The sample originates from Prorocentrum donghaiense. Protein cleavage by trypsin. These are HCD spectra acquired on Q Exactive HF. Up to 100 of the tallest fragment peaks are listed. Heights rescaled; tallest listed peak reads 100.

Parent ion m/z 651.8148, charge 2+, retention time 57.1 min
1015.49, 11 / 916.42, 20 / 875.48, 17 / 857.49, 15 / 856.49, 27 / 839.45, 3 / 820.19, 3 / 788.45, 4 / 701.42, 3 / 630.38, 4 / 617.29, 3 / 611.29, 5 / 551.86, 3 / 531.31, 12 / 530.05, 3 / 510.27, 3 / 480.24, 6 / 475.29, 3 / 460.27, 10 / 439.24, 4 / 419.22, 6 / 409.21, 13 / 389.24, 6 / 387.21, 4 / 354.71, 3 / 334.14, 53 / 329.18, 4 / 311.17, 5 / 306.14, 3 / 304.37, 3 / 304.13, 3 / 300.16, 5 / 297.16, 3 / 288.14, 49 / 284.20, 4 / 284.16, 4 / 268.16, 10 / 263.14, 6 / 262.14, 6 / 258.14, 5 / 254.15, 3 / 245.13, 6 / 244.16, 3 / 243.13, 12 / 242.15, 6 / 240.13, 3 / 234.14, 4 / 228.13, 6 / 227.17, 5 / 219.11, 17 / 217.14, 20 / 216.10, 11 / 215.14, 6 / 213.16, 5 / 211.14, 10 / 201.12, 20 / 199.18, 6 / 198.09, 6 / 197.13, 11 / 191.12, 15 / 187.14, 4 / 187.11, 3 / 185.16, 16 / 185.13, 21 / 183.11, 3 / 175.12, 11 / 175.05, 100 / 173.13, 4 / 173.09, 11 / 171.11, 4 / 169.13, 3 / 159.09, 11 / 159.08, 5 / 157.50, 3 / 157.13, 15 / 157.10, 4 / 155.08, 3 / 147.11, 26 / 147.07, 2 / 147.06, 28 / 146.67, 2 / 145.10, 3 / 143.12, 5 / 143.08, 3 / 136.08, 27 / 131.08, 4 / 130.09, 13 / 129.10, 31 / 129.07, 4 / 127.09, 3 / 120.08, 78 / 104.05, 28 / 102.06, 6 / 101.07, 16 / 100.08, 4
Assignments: 175.05 is b1; 120.08 is F immonium; 334.14 is int. AFD; 288.14 is b2; 129.10 is y1-H2O; 147.06 is a1; 104.05 is M immonium; 147.11 is y1; 916.42 is y8; 130.09 is y1-NH3; 409.21 is y3; 1015.49 is y9; 480.24 is y4; 262.14 is y2; 611.29 is y5; 258.14 is int. VGT; 387.21 is b3; 240.13 is int. VGT-H2O; 306.14 is y5 2+
Putative peptide: (carb)-MLVGTFMAFDK (highly likely)
Mods: carbamylation on the N-terminus; Elemental formula: C59H91N13O16S2; Theoretical neutral mass: 1301.6148 Da; Share of listed intensity explained: 47%; Bond coverage: 8 of 10; Neutral mass: 1301.615 Da; Stretches of unproven order: G4-F6